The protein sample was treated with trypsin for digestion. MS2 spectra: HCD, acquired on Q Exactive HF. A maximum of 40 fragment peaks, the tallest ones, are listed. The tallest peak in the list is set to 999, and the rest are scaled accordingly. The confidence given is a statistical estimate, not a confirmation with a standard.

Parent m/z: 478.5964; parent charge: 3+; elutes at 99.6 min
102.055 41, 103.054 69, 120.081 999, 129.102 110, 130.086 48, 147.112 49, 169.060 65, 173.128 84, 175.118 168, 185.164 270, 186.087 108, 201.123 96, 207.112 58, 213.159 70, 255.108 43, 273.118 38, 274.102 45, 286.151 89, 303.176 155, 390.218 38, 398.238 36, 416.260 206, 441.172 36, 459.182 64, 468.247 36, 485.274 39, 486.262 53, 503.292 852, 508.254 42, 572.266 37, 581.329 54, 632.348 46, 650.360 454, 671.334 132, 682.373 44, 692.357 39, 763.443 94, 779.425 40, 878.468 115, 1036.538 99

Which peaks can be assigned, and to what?
175.118 = y1 | 303.176 = y2 | 416.260 = y3 | 503.292 = y4 | 650.360 = y5 | 763.443 = y6 | 878.468 = y7 | 1036.538 = y9 | 213.159 = b2 | 398.238 = b4 | 485.274 = b5 | 671.334 = b7 | 286.151 = y2-NH3 | 486.262 = y4-NH3 | 632.348 = y5-H2O | 468.247 = b5-NH3 | 185.164 = a2 | 173.128 = int. SL-CO | 186.087 = int. GQ | 201.123 = int. SL | 255.108 = int. GQS-H2O | 273.118 = int. GQS | 274.102 = int. SAD | 120.081 = Imm-F

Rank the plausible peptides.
{"VIGQSADLFSLQR": "high"}

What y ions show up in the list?
y1, y2, y3, y4, y5, y6, y7 and y9.

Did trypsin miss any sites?
No, none.